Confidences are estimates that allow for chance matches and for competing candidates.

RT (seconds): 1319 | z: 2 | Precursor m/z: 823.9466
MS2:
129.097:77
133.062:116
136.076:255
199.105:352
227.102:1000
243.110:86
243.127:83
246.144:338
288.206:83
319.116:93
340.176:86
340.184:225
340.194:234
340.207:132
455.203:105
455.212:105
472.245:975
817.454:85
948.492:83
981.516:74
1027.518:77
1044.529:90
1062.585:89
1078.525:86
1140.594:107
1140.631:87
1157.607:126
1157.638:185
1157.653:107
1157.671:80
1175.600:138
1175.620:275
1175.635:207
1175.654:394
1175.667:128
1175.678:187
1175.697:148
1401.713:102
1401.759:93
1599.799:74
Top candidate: NLKTLNQYSIPEIN
P(correct): 0.60
Alternatives: something unlisted (prob. 0.40)
Observed mass: 1645.879 Da
Peak assignments: 133.06 -> y1, 136.08 -> imm(Y), 246.14 -> y2, 455.21 -> y4-NH3, 472.25 -> y4, 1044.53 -> b9-H2O, 1062.59 -> b9, 1157.64 -> b10-H2O, 1175.64 -> b10, 1401.76 -> b12

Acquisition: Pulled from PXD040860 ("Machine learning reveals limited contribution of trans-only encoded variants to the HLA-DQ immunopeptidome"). This sample is of Homo sapiens origin. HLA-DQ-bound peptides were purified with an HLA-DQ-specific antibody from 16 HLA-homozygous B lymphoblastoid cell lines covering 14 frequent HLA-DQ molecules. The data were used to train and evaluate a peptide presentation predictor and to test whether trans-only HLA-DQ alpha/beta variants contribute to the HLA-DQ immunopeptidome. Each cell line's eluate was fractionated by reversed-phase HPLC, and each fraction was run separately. Enzyme field: none; sample not digested. Spectra were acquired on TripleTOF 5600.